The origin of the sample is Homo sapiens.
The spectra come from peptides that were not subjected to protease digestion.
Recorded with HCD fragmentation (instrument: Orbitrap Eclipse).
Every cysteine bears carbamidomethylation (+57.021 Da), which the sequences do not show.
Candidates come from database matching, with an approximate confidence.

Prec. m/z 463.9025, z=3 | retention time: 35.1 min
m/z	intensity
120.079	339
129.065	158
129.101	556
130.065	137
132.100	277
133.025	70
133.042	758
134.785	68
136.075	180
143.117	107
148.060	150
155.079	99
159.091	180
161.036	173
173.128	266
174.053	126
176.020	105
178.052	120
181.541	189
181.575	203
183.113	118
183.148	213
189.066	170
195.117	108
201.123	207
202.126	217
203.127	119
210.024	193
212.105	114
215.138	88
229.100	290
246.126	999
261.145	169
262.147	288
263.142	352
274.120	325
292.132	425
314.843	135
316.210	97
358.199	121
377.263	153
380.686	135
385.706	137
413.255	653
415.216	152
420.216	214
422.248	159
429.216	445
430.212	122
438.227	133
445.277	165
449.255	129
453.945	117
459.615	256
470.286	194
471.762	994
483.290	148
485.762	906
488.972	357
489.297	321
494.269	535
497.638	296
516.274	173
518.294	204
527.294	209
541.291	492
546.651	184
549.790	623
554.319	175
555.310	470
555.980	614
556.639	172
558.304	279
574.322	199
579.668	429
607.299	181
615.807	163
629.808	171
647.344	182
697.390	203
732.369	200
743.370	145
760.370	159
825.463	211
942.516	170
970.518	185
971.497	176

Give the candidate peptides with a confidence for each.
CIKRDSPIQCI - firm, 99%

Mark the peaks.
132.10 = y1, 133.04 = a1, 246.13 = a2, 274.12 = b2, 292.13 = y2, 380.69 = b6^2, 420.22 = b7-H2O^2, 429.22 = b7^2, 485.76 = b8^2, 541.29 = b4-NH3, 549.79 = b9^2, 629.81 = b10^2, 760.37 = b6, 942.52 = a8, 970.52 = b8

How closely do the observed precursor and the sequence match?
The theoretical value, m/z 463.9041, yields a relative error of -3.4 ppm.

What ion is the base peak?
You are looking at a2 at m/z 246.126, which corresponds to the first 2 residues (CI), charge 1+, minus CO.

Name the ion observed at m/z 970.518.
At m/z 970.518 the ion is b8, which denotes the first 8 residues (CIKRDSPI), charge 1+.

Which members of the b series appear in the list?
b2, b6, b7, b8, b9 and b10.